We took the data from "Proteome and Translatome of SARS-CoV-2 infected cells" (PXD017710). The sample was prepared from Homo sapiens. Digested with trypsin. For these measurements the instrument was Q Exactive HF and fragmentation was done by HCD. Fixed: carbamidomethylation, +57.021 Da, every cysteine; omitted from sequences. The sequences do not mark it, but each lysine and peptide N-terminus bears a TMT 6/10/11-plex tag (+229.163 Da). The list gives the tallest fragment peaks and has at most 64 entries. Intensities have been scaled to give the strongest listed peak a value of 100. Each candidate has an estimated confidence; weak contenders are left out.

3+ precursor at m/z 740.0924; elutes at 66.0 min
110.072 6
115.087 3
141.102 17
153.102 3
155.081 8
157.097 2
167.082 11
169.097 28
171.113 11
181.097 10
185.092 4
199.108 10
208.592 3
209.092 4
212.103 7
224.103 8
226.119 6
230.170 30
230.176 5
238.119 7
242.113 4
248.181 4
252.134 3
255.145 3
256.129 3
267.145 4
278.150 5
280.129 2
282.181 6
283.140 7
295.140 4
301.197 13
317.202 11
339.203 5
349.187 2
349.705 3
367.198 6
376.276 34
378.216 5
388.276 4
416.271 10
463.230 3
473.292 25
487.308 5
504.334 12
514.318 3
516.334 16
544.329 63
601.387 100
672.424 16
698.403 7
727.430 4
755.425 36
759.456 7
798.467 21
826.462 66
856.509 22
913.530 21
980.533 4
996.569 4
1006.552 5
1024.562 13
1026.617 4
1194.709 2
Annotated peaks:
ion	m/z
y3	601.387
b8	826.462
b4	544.329
b7	755.425
y1	376.276
intact tag	230.170
int(AP)	169.097
b3	473.292
y6	856.509
y7	913.530
a8	798.467
int(AP-CO)	141.102
a4	516.334
y4	672.424
y3++	301.197
b10	1024.562
y2	504.334
int(LG)	171.113
int(PS-H2O)	167.082
b1	317.202
b2	416.271
int(PT-H2O)	181.097
int(PT)	199.108
int(PG)	155.081
int(GPS-H2O)	224.103
y5	759.456
int(GAPG)	283.140
int(PGG)	212.103
b6	698.403
int(PSA-H2O)	238.119
int(APTP)	367.198
int(PQ)	226.119
int(PAL)	282.181
int(PALG)	339.203
b10-H2O	1006.552
y2-NH3	487.308
int(GPS)	242.113
a7	727.430
a2	388.276
a10	996.569
int(PS)	185.092
y8	1026.617
int(PSA)	256.129
int(VG)	157.097
y10	1194.709
Peptide matches:
  SVGAPGGAPTPALGPSAPQK (confidence 99%)
Modifications: only the fixed ones
Precursor mass error: +1.4 ppm
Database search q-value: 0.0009
Protein match: NHS-like protein 3 (NHSL3, Q9P206)
Neutral mass: 2217.255 Da
Order not shown by the fragments: P5-G6, P9-T10, P11-A12